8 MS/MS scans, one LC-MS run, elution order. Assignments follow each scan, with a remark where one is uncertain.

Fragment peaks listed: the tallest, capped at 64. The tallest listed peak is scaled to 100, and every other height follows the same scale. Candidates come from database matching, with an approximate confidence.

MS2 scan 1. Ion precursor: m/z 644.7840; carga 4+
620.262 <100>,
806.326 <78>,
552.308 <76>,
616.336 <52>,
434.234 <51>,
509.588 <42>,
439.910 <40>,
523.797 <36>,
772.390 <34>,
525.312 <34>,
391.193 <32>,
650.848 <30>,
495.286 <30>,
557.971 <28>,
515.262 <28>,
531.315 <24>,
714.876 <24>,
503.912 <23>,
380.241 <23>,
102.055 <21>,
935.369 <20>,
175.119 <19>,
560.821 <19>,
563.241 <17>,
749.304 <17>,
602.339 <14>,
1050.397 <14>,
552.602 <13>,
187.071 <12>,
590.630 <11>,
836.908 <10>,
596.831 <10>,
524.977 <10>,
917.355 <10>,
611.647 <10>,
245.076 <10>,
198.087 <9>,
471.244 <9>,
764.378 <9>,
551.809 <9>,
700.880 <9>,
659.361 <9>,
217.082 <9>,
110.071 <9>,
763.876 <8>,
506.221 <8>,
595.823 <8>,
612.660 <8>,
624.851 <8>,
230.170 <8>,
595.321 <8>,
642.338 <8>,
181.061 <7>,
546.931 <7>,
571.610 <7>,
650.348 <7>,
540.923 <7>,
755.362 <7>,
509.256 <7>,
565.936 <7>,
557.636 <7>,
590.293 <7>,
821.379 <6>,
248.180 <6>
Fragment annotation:
| m/z | ion |
|---|---|
| 175.119 | y1 |
| 391.193 | y3 |
| 506.221 | y4 |
| 563.241 | y5 |
| 620.262 | y6 |
| 749.304 | y7 |
| 806.326 | y8 |
| 935.369 | y9 |
| 1050.397 | y10 |
| 380.241 | b3++ |
| 495.286 | b5++ |
| 523.797 | b6++ |
| 552.308 | b7++ |
| 616.336 | b8++ |
| 821.379 | b11++ |
| 917.355 | y9-H2O |
| 650.848 | b9-H3PO4++ |
| 714.876 | b10-H3PO4++ |
| 772.390 | b11-H3PO4++ |
| 836.908 | b12-H3PO4++ |
| 187.071 | internal-EG |
| 217.082 | internal-DT |
| 245.076 | internal-DE |
| 102.055 | imm E |
| 230.170 | cleaved tag |
Candidate peptides:
- (tmt)-K(tmt)GDTEGGQS(ph)QDEGEGGDSER (confidence 99%)
Theoretical neutral mass: 2575.1077 Da
Bond coverage: 14 of 19
Source protein: Structural maintenance of chromosomes protein (smc3, Q803N2)

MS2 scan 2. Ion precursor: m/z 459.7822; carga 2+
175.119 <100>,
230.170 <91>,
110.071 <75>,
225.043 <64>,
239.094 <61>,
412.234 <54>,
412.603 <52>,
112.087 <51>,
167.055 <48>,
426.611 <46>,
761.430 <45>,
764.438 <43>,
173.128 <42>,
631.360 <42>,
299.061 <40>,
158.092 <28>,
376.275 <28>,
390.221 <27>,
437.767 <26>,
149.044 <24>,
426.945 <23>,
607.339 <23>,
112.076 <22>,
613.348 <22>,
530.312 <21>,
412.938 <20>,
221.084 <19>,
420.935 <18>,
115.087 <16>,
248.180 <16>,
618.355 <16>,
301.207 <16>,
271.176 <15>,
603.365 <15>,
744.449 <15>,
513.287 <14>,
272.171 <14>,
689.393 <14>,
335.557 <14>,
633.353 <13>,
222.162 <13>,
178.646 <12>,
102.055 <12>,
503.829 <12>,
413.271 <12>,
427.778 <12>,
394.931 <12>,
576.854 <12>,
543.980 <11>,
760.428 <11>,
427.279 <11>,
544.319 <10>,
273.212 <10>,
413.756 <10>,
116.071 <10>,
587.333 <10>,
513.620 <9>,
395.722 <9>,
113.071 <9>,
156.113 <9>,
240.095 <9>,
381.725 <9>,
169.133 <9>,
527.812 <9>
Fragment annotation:
| m/z | ion |
|---|---|
| 175.119 | y1 |
| 618.355 | y6 |
| 301.207 | b1 |
| 530.312 | b4 |
| 631.360 | b5 |
| 744.449 | b6 |
| 158.092 | y1-NH3 |
| 271.176 | y2-NH3 |
| 613.348 | b5-H2O |
| 273.212 | a1 |
| 603.365 | a5 |
| 112.087 | imm R-NH3 |
| 230.170 | cleaved tag |
Candidate peptides:
- (tmt)-AAGTTLR (confidence 95%)
Theoretical neutral mass: 917.5497 Da
Bond coverage: 4 of 6
Source protein: Eukaryotic translation initiation factor 3 subunit C (eif3c, Q6PFQ2)

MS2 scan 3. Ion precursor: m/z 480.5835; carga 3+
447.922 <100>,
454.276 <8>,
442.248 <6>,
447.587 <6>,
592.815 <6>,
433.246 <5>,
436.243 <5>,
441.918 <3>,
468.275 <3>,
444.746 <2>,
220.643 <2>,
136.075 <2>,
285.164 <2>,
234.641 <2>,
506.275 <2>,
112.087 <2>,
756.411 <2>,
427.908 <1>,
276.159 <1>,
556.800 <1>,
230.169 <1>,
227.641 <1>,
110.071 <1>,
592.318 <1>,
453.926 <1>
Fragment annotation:
| m/z | ion |
|---|---|
| 468.275 | b2 |
| 234.641 | b2++ |
| 285.164 | b3++ |
| 444.746 | b5++ |
| 454.276 | y4-H3PO4 |
| 227.641 | y4-H3PO4++ |
| 506.275 | y8-H3PO4++ |
| 276.159 | b3-H2O++ |
| 436.243 | b5-NH3++ |
| 447.922 | prec-H3PO4+++ |
| 110.071 | imm H |
| 112.087 | imm R-NH3 |
| 136.075 | imm Y |
| 230.169 | cleaved tag |
Candidate peptides:
- (tmt)-THTYRPLS(ph)R (confidence 95%)
Theoretical neutral mass: 1438.7285 Da
Bond coverage: 3 of 8
Source protein: Uncharacterized protein sorbs2a isoform X1 (sorbs2a, A0AC58JH84)

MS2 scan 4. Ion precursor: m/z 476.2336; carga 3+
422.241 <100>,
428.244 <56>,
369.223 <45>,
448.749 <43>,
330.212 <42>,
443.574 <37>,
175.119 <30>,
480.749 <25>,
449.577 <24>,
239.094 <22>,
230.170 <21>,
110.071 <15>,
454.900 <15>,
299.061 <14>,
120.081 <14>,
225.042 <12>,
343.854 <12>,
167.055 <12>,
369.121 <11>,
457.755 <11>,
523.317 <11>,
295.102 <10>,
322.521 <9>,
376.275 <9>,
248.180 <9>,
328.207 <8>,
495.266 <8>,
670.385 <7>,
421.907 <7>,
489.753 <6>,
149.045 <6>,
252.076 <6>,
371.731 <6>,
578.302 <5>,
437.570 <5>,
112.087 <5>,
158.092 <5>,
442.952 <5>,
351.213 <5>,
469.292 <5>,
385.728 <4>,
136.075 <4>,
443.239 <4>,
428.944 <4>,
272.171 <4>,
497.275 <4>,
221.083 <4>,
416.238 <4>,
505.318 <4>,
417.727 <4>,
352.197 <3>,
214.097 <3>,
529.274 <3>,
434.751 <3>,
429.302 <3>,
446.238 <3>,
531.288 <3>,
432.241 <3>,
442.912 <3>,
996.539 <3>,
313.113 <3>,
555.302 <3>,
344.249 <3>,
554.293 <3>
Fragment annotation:
| m/z | ion |
|---|---|
| 175.119 | y1 |
| 272.171 | y2 |
| 369.223 | y3 |
| 417.727 | b5++ |
| 446.238 | b6++ |
| 158.092 | y1-NH3 |
| 351.213 | y3-H2O |
| 352.197 | y3-NH3 |
| 495.266 | y5-H3PO4 |
| 523.317 | b3-NH3 |
| 670.385 | b4-NH3 |
| 480.749 | b7-H3PO4++ |
| 529.274 | b8-H3PO4++ |
| 443.574 | prec-H3PO4+++ |
| 454.900 | prec-CH4SO+++ |
| 112.087 | imm R-NH3 |
| 120.081 | imm F |
| 230.170 | cleaved tag |
Candidate peptides:
- (tmt)-RPGFM(ox)GS(ph)PPR (confidence 99%)
Theoretical neutral mass: 1425.6791 Da
Bond coverage: 5 of 9
Source protein: Zinc finger CCCH domain-containing protein 18 (zc3h18, Q1LUE5)

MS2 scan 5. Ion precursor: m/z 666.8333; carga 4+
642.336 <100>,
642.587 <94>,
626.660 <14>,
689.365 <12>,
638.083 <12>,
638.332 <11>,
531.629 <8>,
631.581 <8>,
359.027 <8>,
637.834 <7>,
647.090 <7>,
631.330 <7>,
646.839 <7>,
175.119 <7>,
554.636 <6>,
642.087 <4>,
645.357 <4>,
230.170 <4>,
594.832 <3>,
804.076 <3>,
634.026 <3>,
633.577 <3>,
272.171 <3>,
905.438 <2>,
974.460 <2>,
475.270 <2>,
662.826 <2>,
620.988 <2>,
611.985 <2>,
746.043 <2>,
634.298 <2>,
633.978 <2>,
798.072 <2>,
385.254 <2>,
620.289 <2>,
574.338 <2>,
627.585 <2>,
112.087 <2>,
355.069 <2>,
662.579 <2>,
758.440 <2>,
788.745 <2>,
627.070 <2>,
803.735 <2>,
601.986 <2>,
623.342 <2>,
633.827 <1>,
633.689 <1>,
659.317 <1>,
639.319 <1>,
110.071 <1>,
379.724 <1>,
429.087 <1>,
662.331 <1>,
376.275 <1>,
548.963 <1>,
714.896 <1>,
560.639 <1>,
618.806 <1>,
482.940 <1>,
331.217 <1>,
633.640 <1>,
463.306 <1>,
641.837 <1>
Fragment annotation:
| m/z | ion |
|---|---|
| 175.119 | y1 |
| 385.254 | y3 |
| 594.832 | y10++ |
| 645.357 | y11++ |
| 531.629 | y13+++ |
| 659.317 | y16+++ |
| 331.217 | b1 |
| 475.270 | b3 |
| 574.338 | b4 |
| 689.365 | b5 |
| 905.438 | b7 |
| 758.440 | y6-NH3 |
| 379.724 | y6-NH3++ |
| 714.896 | y12-NH3++ |
| 974.460 | b8-H3PO4 |
| 639.319 | b10-H3PO4++ |
| 642.336 | prec-H3PO4++++ |
| 662.331 | prec-H2O++++ |
| 662.579 | prec-NH3++++ |
| 110.071 | imm H |
| 112.087 | imm R-NH3 |
| 230.170 | cleaved tag |
| 642.587 | prec-H3PO4++++ iso1 |
| 662.826 | prec-NH3++++ iso1 |
Candidate peptides:
- (tmt)-TSGVDTDS(ph)FRTPTNTPHRPLR (confidence 90%)
Theoretical neutral mass: 2663.3020 Da
Bond coverage: 10 of 20
Source protein: FERM domain-containing protein 6 (frmd6, Q503U6)

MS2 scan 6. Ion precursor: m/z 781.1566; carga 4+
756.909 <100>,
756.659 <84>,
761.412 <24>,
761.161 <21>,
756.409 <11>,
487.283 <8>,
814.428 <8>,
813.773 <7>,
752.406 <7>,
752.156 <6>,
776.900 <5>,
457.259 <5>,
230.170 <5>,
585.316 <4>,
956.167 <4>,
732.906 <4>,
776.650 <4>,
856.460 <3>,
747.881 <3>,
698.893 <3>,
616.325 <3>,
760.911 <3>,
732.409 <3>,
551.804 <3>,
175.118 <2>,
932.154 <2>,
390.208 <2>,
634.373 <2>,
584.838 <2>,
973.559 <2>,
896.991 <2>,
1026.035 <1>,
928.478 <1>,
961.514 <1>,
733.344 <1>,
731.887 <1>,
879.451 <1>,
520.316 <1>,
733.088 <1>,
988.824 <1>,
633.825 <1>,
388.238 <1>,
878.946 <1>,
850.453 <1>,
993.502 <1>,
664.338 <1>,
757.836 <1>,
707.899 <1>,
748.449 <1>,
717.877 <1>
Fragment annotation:
| m/z | ion |
|---|---|
| 175.118 | y1 |
| 390.208 | y3 |
| 973.559 | y6 |
| 487.283 | y6++ |
| 551.804 | y7++ |
| 616.325 | y8++ |
| 814.428 | y12++ |
| 878.946 | y13++ |
| 928.478 | y14++ |
| 813.773 | y17+++ |
| 856.460 | y18+++ |
| 388.238 | b2 |
| 633.825 | b7++ |
| 747.881 | b9++ |
| 457.259 | b3-H3PO4 |
| 585.316 | b4-H3PO4 |
| 520.316 | b6-H3PO4++ |
| 584.838 | b7-H3PO4++ |
| 634.373 | b8-H3PO4++ |
| 698.893 | b9-H3PO4++ |
| 896.991 | b13-H3PO4++ |
| 961.514 | b14-H3PO4++ |
| 1026.035 | b15-H3PO4++ |
| 756.659 | prec-H3PO4++++ |
| 776.650 | prec-H2O++++ |
| 776.900 | prec-NH3++++ |
| 230.170 | cleaved tag |
| 756.909 | prec-H3PO4++++ iso1 |
| 879.451 | y13++ iso1 |
Candidate peptides:
- (tmt)-SAS(ph)QPK(tmt)EVEPAVEEEPK(tmt)EQSR (confidence 95%)
Theoretical neutral mass: 3120.5949 Da
Bond coverage: 11 of 20
Source protein: Biorientation of chromosomes in cell division protein 1-like 1 isoform X1 (bod1l1, A0A8M3B8C2)

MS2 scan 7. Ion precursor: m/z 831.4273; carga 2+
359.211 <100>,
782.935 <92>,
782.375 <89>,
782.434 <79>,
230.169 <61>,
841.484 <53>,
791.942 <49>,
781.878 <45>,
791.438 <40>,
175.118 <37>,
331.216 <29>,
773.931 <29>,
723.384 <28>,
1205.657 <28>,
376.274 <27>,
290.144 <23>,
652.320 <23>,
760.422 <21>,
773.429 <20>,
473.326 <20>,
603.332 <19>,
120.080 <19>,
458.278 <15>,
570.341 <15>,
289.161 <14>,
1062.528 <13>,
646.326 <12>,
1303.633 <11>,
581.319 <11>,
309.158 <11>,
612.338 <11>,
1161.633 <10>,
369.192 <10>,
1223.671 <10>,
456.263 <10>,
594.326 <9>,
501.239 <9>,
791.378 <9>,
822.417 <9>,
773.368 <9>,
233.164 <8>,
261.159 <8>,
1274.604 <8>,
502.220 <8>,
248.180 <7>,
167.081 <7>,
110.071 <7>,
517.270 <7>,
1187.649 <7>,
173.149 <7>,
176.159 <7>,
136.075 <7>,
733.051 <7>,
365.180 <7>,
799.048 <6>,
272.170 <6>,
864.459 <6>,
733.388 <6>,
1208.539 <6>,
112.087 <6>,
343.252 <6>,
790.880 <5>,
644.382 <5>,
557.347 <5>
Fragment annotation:
| m/z | ion |
|---|---|
| 175.118 | y1 |
| 841.484 | y8 |
| 1303.633 | y12 |
| 652.320 | y12++ |
| 359.211 | b1 |
| 456.263 | b2 |
| 1205.657 | y12-H3PO4 |
| 603.332 | y12-H3PO4++ |
| 723.384 | b5-H3PO4 |
| 331.216 | a1 |
| 782.434 | prec-H3PO4++ |
| 822.417 | prec-H2O++ |
| 112.087 | imm R-NH3 |
| 230.169 | cleaved tag |
| 782.935 | prec-H3PO4++ iso1 |
Candidate peptides:
- (tmt)-EPPTS(ph)PNSALIAR (confidence 80%)
- (tmt)-EPPT(ph)SPNSALIAR (confidence 5%)
Source protein: Nuclear receptor coactivator 1 isoform X1 (ncoa1, A0A8M9PTD7)

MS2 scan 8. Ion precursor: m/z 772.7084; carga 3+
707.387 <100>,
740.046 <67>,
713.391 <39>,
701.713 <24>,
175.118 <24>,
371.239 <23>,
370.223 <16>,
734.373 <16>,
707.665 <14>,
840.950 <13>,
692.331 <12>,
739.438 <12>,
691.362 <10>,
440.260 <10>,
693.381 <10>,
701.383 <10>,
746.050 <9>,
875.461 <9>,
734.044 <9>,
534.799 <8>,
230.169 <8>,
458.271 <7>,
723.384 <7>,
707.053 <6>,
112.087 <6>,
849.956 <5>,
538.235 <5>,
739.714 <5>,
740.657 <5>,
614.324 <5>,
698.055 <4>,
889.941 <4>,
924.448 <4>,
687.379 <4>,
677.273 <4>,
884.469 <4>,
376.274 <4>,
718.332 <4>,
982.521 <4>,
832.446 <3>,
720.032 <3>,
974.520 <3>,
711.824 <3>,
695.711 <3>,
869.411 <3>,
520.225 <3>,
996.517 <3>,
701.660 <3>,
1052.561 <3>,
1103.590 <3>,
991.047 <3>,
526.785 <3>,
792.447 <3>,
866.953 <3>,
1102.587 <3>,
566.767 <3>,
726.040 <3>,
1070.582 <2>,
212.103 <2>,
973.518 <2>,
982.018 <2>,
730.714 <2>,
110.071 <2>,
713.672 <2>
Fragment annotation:
| m/z | ion |
|---|---|
| 175.118 | y1 |
| 371.239 | y3 |
| 538.235 | y4 |
| 889.941 | b13++ |
| 440.260 | y4-H3PO4 |
| 520.225 | y4-H2O |
| 534.799 | y9-H3PO4++ |
| 691.362 | y12-H3PO4++ |
| 739.438 | b5-H3PO4 |
| 370.223 | b5-H3PO4++ |
| 1052.561 | b8-H3PO4 |
| 526.785 | b8-H3PO4++ |
| 566.767 | b8-H2O++ |
| 840.950 | b13-H3PO4++ |
| 924.448 | b14-H3PO4++ |
| 740.046 | prec-H3PO4+++ |
| 112.087 | imm R-NH3 |
| 230.169 | cleaved tag |
Candidate peptides:
- (tmt)-VNRAS(ph)PSEPFRIDS(ph)PVR (confidence 90%)
Theoretical neutral mass: 2315.1028 Da
Bond coverage: 3 of 16
Source protein: Protein scribble homolog (scrib, Q4H4B6)

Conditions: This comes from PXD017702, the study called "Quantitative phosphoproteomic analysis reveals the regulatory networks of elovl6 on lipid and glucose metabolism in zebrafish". The sample was sourced from Danio rerio. Experimental condition: material: liver; extract: IMAC phosphopeptide enrichment; tmt mix: wild type and elovl6 knockout livers. Protease: trypsin. Acquired on Q Exactive Plus with HCD.